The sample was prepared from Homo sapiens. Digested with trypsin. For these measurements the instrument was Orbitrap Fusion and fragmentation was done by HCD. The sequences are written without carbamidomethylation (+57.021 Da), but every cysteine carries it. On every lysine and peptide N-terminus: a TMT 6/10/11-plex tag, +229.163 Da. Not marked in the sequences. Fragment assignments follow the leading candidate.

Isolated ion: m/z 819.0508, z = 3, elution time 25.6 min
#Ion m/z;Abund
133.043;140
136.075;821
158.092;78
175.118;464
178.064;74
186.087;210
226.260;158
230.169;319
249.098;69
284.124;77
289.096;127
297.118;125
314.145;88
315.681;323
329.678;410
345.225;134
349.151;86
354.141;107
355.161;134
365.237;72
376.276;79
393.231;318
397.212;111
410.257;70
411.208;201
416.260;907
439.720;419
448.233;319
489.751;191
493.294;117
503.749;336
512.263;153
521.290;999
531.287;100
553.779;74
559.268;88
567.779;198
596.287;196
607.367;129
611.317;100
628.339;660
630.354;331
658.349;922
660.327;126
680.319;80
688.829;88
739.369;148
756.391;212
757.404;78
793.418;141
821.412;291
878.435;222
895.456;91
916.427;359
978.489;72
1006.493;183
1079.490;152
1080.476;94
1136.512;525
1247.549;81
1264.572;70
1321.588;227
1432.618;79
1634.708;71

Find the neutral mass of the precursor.
2454.131 Da. Working: subtract the proton mass 1.00728 from the m/z, then multiply by 3.

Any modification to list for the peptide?
Modifications to report: none.

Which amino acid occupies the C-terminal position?
It is arginine (R).

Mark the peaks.
175.118,y1 +R
345.225,y3 +AV
416.260,y4 +A
531.287,y5 +D
628.339,y6 +P
756.391,y7 +Q
916.427,y8 +C
1079.490,y9 +Y
1136.512,y10 +G
1264.572,y11 +Q
1321.588,y12 +G
393.231,b1 +Y
521.290,b2 +Q
658.349,b3 +H
329.678,b3²⁺
821.412,b4 +Y
411.208,b4²⁺
878.435,b5 +G
439.720,b5²⁺
1006.493,b6 +Q
503.749,b6²⁺
567.779,b7²⁺ +Q
596.287,b8²⁺ +G
688.829,b10²⁺ +QG
158.092,y1-NH3
611.317,y6-NH3
739.369,y7-NH3
1247.549,y11-NH3
1432.618,y13-NH3
559.268,b7-NH3²⁺
680.319,b10-NH3²⁺
365.237,a1
493.294,a2
630.354,a3
793.418,a4
186.087,int. GQ
284.124,int. PDA
289.096,int. CQ
314.145,int. GQQ
349.151,int. YGQ
355.161,int. PDAA
133.043,immonium C(cam)
136.075,immonium Y
230.169,intact tag

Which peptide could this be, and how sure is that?
YQHYGQQGQGYCQPDAAVR
Chance of being right: 0.99

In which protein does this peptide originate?
Retinoic acid-induced protein 1 (RAI1, Q7Z5J4), residues 311 to 329.